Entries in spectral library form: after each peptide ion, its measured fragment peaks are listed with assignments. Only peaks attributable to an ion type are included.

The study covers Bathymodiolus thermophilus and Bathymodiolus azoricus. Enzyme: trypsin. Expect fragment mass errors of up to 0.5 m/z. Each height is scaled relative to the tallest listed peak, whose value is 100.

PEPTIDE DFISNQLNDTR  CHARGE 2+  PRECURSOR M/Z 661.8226
263.08	15	b2
276.14	15	y2
376.32	20	b3
505.44	20	y4
530.93	23	y9^2
618.31	30	y5
653.08	100	precursor-18^2
746.47	15	y6
800.31	19	b7-18
818.45	19	b7
860.51	32	y7
947.45	77	y8
Confidence: high, 99%

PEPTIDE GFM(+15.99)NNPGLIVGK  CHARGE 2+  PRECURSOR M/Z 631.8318
204.21	24	y2
303.24	39	y3
416.31	44	y4
529.87	75	y10^2
563.22	29	b5-17
564.11	12	b5-17+i
580.29	49	b5
623.18	55	precursor-18^2
683.46	100	y7
717.34	10	b7-17
734.50	7	b7
797.55	14	y8
830.35	45	b8-17
847.33	31	b8
911.48	47	y9
942.45	7	b9-18
960.38	52	b9
1042.52	27	b10-17
1058.69	10	y10
1059.46	79	b10
Confidence: high, 99%

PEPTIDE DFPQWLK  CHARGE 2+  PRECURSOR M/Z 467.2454
147.13	2	y1
235.18	35	a2
263.06	26	b2
336.31	40	y5^2
446.18	4	y3
458.37	40	precursor-18^2
671.41	100	y5
672.44	6	y5+i
787.35	3	b6
Confidence: fairly high, 85%

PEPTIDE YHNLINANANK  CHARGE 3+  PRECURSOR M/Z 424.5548
316.27	35	y6^2
321.23	55	b5^2
332.23	8	y3
378.24	11	b6^2
413.65	22	b7^2
415.20	32	b3
446.33	18	y4
506.47	10	b9^2
517.32	18	y5
528.26	41	b4
631.37	100	y6
632.39	14	y6+i
641.32	23	b5
642.38	6	b5+i
Confidence: high, 99%

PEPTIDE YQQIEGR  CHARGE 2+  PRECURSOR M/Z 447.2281
175.23	4	y1
232.19	10	y2
275.12	10	b2-17
292.14	38	b2
361.29	16	y3
365.87	3	y6^2
420.29	10	b3
438.63	57	precursor-18^2
474.32	25	y4
533.29	7	b4
584.34	8	y5-18
602.44	100	y5
603.47	7	y5+i
662.47	6	b5
Confidence: high, 99%